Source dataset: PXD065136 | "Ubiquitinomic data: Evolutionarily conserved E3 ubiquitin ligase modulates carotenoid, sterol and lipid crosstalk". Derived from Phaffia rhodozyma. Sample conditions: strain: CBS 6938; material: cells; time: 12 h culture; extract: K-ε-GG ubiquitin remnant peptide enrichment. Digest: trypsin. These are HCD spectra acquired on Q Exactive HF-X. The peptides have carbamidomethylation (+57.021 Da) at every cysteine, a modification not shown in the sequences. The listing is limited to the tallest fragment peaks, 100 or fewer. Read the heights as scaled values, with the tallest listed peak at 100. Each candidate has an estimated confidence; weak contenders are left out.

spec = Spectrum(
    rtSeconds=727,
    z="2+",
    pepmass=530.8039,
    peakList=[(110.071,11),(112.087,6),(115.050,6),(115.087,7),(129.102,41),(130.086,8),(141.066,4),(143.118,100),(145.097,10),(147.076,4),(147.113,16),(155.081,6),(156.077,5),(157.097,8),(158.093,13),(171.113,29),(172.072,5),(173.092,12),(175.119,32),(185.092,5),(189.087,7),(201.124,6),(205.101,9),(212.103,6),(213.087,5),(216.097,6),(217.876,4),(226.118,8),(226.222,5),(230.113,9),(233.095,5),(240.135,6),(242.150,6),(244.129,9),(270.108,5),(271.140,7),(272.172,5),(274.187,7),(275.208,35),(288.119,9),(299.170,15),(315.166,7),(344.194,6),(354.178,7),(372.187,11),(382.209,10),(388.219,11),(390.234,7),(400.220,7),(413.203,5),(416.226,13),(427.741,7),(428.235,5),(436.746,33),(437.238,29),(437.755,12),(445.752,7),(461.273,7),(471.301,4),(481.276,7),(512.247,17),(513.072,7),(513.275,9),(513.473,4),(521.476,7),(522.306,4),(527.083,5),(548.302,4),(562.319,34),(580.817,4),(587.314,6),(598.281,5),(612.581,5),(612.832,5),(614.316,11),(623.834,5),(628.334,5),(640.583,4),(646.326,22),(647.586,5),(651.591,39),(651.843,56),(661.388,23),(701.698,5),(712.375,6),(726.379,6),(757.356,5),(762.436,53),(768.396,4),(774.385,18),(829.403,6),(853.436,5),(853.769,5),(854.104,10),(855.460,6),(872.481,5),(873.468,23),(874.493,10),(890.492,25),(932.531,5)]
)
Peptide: GIQTVTADKK (confident)
Intensity explained: 51%; Bonds covered: 8 of 9; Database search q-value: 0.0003; Organism: Phaffia rhodozyma; Residues the ladder does not order: G1-I2
Annotated peaks:
ion	m/z
y1+	147.113
y2+	275.208
y3+	390.234
y4+	461.273
y5+	562.319
y6+	661.388
y7+	762.436
y8+	890.492
y8++	445.752
b2+	171.113
b3+	299.170
b4+	400.220
y1-H2O+	129.102
y1-NH3+	130.086
y8-H2O+	872.481
y8-NH3+	873.468
y8-H2O++	436.746
y8-NH3++	437.238
b4-H2O+	382.209
b5-H2O+	481.276
b8-H2O+	768.396
a2+	143.118
internal TA-CO	145.097
internal TA-H2O	155.081
internal TA	173.092
internal TV	201.124
internal QT-H2O	212.103
internal QT	230.113
internal IQ	242.150
internal DK	244.129
internal TAD-H2O	270.108
internal TAD	288.119
internal ADK	315.166